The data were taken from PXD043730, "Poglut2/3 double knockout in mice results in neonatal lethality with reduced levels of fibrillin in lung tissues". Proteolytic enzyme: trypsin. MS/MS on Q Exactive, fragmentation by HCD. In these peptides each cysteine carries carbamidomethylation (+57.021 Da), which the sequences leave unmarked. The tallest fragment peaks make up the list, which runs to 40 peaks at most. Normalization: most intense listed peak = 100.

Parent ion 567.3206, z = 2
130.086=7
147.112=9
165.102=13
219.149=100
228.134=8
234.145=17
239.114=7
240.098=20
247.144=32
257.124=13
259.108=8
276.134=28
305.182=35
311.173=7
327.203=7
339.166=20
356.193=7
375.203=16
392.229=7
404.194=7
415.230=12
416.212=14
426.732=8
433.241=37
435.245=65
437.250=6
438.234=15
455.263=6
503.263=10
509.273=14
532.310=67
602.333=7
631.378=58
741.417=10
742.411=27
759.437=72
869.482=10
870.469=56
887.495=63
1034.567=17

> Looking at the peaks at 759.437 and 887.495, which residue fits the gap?
The residue mass of glutamine (Q) is 128.059, which matches the gap of 128.058.

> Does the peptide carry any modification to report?
Nope.

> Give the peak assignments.
* 147.11 = y1 +K
* 234.15 = y2 +S
* 305.18 = y3 +A
* 433.24 = y4 +Q
* 532.31 = y5 +V
* 631.38 = y6 +V
* 759.44 = y7 +Q
* 887.50 = y8 +Q
* 1034.57 = y9 +F
* 247.14 = b2 +VF
* 375.20 = b3 +Q
* 503.26 = b4 +Q
* 602.33 = b5 +V
* 130.09 = y1-17
* 415.23 = y4-18
* 416.21 = y4-17
* 742.41 = y7-17
* 869.48 = y8-18
* 870.47 = y8-17
* 435.25 = y8-18^2
* 509.27 = y9-17^2
* 219.15 = a2
* 228.13 = internal QV
* 257.12 = internal QQ
* 276.13 = internal FQ
* 327.20 = internal QVV
* 356.19 = internal QQV
* 404.19 = internal FQQ
* 455.26 = internal QQVV

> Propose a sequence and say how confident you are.
VFQQVVQASK
ID confidence: 99%
Close rivals: n/a